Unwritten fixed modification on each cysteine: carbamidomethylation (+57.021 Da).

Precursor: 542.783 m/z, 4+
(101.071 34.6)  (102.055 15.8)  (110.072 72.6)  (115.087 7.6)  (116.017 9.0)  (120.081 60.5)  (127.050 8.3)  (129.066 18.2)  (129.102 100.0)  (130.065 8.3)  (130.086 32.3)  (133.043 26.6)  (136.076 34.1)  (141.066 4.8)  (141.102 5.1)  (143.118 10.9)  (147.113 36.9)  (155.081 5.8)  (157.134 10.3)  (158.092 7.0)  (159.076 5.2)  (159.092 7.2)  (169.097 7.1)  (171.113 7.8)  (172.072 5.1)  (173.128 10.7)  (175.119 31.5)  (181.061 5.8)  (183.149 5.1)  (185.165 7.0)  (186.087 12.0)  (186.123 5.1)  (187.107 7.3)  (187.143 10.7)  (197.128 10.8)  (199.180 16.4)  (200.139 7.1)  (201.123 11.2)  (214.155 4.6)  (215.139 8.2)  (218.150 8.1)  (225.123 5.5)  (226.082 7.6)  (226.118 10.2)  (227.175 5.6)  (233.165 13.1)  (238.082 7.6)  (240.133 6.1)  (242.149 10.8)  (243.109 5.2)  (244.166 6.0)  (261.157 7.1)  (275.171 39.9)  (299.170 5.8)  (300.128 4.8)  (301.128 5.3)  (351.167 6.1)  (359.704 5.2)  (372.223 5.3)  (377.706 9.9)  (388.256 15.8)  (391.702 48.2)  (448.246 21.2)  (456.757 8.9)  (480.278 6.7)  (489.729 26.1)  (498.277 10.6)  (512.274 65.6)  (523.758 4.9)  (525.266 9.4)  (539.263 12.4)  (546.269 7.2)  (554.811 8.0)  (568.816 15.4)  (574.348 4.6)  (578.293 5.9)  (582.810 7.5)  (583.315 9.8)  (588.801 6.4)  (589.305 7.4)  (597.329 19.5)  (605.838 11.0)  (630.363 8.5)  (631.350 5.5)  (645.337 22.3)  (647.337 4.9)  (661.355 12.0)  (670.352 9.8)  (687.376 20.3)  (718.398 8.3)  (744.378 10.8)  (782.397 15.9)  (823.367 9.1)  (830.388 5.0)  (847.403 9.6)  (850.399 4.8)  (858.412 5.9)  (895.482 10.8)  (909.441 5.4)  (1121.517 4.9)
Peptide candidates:
1) M[+15.9949]REIVHIQIGQCGNQIGAK, almost certain
Share of listed intensity explained: 52% | Bond coverage: 14 of 18 | Protein match: Tubulin beta-1 chain (TUBB1, Q9H4B7) | Species: Homo sapiens | Measured neutral mass: 2167.103 Da
Explained peaks: 101.071 [Imm-Q], 102.055 [Imm-E], 110.072 [Imm-H], 129.102 [y1-18], 130.086 [y1-17], 133.043 [Imm-C(cam)], 147.113 [y1], 200.139 [y2-18], 201.123 [y2-17], 218.150 [y2], 242.149 [internal IGA], 275.171 [y3], 299.170 [b7^3], 300.128 [internal GNQ], 388.256 [y4], 391.702 [b6^2], 448.246 [b7^2], 512.274 [b8^2], 546.269 [b4], 568.816 [b9^2], 597.329 [b10^2], 630.363 [y6], 645.337 [b5], 661.355 [b11^2], 670.352 [y7-17], 687.376 [y7], 718.398 [b6-64], 782.397 [b6], 830.388 [y8-17], 847.403 [y8], 895.482 [b7]

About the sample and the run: The material is from Homo sapiens. The sample: material: peripheral blood mononuclear cells; treatment: inflammatory stimulation plus dexamethasone; extract: cytoplasmic proteins. Enzyme: trypsin. Dissociation method: HCD.